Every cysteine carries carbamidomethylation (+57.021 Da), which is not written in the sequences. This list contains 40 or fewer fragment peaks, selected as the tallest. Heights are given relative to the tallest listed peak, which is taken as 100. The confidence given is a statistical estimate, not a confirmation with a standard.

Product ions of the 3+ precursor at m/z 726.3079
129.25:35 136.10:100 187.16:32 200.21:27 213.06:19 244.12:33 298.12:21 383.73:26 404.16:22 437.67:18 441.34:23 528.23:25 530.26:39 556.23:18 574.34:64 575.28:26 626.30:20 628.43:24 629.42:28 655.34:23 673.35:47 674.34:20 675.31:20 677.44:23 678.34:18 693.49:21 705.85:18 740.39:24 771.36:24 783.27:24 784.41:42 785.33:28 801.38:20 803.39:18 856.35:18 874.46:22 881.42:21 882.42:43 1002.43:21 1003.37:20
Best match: no confident match
Neutral mass: 2175.902 Da

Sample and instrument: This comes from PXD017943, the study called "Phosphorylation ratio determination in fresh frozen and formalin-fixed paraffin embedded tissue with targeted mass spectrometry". The biological material was derived from Homo sapiens. Recorded for this sample: material: fresh frozen brain tissue; clinical group: normal brain. Measurements were performed with Orbitrap Fusion Lumos as the instrument. Fragment m/z values are accurate only to about 0.5.